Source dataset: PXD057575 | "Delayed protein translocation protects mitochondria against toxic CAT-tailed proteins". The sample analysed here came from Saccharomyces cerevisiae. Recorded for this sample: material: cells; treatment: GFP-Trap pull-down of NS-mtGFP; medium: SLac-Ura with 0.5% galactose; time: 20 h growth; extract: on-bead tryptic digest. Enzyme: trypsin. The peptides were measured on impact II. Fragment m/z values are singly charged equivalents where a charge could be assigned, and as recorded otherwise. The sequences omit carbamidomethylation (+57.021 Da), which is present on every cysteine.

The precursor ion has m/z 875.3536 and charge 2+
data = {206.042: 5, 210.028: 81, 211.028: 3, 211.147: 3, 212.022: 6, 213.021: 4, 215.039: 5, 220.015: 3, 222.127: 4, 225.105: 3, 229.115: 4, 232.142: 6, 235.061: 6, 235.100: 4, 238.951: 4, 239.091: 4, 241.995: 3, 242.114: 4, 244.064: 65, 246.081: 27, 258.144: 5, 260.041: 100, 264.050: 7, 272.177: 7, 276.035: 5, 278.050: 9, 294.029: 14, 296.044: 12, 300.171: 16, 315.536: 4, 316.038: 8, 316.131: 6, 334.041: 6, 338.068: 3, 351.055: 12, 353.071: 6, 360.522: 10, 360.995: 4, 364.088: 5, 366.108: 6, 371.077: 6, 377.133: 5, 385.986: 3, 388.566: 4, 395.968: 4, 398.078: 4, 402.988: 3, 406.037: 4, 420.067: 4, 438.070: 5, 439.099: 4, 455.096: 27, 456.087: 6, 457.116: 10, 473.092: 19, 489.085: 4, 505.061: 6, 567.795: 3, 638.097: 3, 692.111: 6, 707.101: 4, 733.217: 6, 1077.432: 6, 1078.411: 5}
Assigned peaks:
232.142,y2
272.177,a2
300.171,b2
1077.432,y9
Candidate peptides:
- LWEEDPDQEECSGR, probability 60%
Measured neutral mass: 1748.693 Da